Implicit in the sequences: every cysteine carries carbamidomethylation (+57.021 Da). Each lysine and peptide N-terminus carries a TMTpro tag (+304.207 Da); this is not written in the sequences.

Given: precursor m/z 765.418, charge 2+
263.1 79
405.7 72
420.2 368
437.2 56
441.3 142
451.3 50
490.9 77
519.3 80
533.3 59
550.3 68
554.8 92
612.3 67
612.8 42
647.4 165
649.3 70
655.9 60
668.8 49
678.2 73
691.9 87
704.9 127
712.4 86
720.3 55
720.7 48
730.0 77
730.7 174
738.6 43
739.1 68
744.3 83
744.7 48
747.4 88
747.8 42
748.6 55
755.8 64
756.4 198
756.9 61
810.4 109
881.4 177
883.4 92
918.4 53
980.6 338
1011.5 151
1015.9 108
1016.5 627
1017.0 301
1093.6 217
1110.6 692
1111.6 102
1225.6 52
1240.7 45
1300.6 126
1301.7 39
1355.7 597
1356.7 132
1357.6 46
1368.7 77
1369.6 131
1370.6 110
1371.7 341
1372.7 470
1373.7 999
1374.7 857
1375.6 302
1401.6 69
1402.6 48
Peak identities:
* 437.2 = y3 +FDR
* 550.3 = y4 +L
* 649.3 = y5 +V
* 720.3 = y6 +A
* 883.4 = y7 +Y
* 1011.5 = y8 +Q
* 1110.6 = y9 +V
* 420.2 = b1 +D
* 519.3 = b2 +V
* 647.4 = b3 +Q
* 810.4 = b4 +Y
* 881.4 = b5 +A
* 980.6 = b6 +V
* 1093.6 = b7 +L
* 1240.7 = b8 +F
* 1355.7 = b9 +D
* 533.3 = y4-NH3
* 756.4 = precursor-H2O^2
* 1111.6 = y9 isotope
* 1356.7 = b9 isotope
Shortlist:
- DVQYAVLFDR (99%)
Elemental formula: C64[13C]7H109N15[15N]2O20
Theoretical neutral mass: 1528.8210 Da
Cleavages seen: 9 of 9
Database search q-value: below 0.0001
Precursor neutral mass: 1528.821 Da
Stretches of unproven order: none

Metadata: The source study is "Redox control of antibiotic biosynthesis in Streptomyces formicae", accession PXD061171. Taxon: Streptomyces formicae. Conditions of this sample: material: whole-cell biomass; medium: SFM agar; time: 5 days growth. Enzymatic digestion was performed using trypsin. Mass spectrometer Orbitrap Eclipse, fragmentation CID. The fragment scans are low resolution (about ±0.5 m/z).